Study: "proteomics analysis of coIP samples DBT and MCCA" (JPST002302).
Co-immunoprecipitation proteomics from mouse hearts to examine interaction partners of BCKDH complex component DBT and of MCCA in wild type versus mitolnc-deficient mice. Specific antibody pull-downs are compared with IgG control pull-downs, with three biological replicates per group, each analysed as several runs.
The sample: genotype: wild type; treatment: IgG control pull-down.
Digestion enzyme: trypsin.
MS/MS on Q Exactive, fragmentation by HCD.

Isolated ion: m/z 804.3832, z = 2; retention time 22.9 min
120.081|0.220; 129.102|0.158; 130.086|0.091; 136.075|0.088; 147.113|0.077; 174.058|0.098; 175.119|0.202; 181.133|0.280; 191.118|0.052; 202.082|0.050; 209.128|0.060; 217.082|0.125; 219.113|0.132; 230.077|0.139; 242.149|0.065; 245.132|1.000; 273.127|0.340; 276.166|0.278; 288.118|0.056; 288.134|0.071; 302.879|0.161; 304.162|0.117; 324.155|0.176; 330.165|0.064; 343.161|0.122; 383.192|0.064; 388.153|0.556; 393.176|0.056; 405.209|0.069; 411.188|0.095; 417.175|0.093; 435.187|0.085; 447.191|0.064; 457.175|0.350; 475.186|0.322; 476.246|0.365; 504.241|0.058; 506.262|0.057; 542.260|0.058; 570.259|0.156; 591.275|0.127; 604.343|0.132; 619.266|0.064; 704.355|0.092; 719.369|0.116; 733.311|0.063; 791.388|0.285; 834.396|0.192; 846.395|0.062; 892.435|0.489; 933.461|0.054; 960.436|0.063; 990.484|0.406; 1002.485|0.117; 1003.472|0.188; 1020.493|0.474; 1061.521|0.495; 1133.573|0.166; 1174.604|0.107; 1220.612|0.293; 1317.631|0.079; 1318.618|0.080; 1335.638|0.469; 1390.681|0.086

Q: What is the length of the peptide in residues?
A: A total of 14 residues.

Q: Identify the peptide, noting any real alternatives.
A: [+42.0106]-MVDSLQTSLDAETR [very likely, 85%]

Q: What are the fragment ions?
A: y1+ (175.12), y2+ (276.17), y3+ (405.21), y4+ (476.25), y5+ (591.28), y6+ (704.36), y7+ (791.39), y8+ (892.44), y9+ (1020.49), y10+ (1133.57), y11+ (1220.61), y12+ (1335.64), b1+ (174.06), b2+ (273.13), b3+ (388.15), b4+ (475.19), y9-H2O+ (1002.49), y9-NH3+ (1003.47), y12-H2O+ (1317.63), y12-NH3+ (1318.62), b4-H2O+ (457.18), b5-H2O+ (570.26), a2+ (245.13), a4+ (447.19), int LQ (242.15)